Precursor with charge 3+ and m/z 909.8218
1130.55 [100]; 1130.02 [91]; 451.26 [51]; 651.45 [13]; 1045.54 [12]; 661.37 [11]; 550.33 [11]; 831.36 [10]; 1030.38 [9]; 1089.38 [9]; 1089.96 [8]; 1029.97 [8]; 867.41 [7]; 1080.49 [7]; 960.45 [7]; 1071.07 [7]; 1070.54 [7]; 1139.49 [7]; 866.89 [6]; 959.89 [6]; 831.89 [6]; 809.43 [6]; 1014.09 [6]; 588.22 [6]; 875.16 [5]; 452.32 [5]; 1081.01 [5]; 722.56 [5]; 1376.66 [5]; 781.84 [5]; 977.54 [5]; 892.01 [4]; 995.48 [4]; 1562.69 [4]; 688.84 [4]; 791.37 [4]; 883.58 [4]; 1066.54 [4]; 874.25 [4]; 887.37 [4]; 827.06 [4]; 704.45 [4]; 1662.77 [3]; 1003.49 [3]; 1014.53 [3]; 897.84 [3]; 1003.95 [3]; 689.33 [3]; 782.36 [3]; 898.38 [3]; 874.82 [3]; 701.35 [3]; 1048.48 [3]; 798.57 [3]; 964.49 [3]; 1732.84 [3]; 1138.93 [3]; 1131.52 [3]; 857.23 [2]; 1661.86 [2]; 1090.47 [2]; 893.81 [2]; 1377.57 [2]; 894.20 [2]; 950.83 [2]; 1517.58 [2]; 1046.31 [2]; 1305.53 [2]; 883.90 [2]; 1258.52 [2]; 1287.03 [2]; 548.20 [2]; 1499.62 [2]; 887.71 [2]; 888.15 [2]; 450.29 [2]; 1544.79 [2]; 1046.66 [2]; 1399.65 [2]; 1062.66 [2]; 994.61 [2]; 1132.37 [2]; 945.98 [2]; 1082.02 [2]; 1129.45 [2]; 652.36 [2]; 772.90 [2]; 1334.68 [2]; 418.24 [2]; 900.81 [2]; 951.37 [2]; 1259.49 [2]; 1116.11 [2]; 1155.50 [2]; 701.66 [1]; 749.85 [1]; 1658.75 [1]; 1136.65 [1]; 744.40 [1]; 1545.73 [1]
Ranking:
1. (+304.21)-GADLPEGTPYAWVAGESATVK(+304.21) - almost certain, 99%
Modifications: a TMTpro tag on the N-terminus and a TMTpro tag on K21 | Molecular formula: C111[13C]14H193N25[15N]4O38 | Mass error: +0.9 ppm | Matched intensity: 49% | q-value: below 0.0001 | Protein: FAD-binding FR-type domain-containing protein (KY5_1690, A0A291Q598) | Protein positions: 218-238 | Measured neutral mass: 2726.444 Da
Labelled peaks:
b20-H2O(2+) 1130.55
y1 451.26
y3 651.45
b8 1045.54
b4 661.37
y2 550.33
b13(2+) 831.36
b19(2+) 1089.38
b18-H2O(2+) 1029.97
b14(2+) 866.89
y5 809.43
y1 isotope 452.32
y4 722.56
b11 1376.66
b12(2+) 781.84
y7-H2O 977.54
y7 995.48
b12 1562.69
b11(2+) 688.84
y8 1066.54
b6 887.37
y4-H2O 704.45
b17(2+) 1003.49
b14 1732.84
b13 1661.86
b11 isotope 1377.57
b3 548.20
y3 isotope 652.36

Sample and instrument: The sample was taken from Streptomyces formicae. Experimental condition: material: whole-cell biomass; medium: SFM agar; time: 5 days growth. The enzyme used for digestion was trypsin. Instrument and fragmentation method: Orbitrap Eclipse, CID. Fragment masses are of low resolution, good to about 0.5 m/z.